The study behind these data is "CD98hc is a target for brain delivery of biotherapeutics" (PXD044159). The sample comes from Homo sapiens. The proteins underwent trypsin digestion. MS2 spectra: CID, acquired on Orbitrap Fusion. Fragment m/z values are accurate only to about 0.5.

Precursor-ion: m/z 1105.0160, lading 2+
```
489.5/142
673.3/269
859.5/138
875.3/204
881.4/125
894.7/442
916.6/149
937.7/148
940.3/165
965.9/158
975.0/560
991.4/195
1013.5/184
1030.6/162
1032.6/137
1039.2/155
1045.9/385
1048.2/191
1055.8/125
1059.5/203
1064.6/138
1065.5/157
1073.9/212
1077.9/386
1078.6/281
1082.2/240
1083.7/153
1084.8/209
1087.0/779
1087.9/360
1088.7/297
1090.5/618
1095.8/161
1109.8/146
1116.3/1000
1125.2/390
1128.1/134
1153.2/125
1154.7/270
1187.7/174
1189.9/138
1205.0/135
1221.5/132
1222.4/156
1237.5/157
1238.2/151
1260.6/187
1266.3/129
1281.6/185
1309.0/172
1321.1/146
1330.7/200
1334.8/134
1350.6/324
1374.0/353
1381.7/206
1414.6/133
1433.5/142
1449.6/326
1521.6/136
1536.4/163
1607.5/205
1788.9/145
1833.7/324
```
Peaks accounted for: 489.5 [y2 +LK[+229.1629]], 673.3 [y4 +AL], 859.5 [y5 +W], 916.6 [y6 +G], 1045.9 [y7 +E], 1334.8 [y9 +C[+57.0215]E], 1449.6 [y10 +D], 1788.9 [y13 +PEI], 894.7 [y13++], 975.0 [y14++ +C[+57.0215]], 875.3 [b7], 1350.6 [b11], 1536.4 [b12 +W], 1607.5 [b13 +A], 1833.7 [b15 +LL], 1095.8 [p-H2O++]
Rank 1: MEC[+57.0215]PEIDC[+57.0215]EEGWALLK[+229.1629] [almost certain]
Modified residues: carbamidomethylation on C3, carbamidomethylation on C8 and a TMT 6/10/11-plex tag on K16
Elemental formula: C92[13C]4H150N21[15N]O31S3
Mass error: +3.2 ppm
Share of listed intensity explained: 27%
Bond coverage: 11 of 15
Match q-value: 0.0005
Source protein: Antiviral innate immune response effector IFIT1 (IFIT1, P09914)
Residues: 136-151
Protein's organism: Homo sapiens
Order not fixed by the main ion series: M1-E2, P4-I6, C8-E9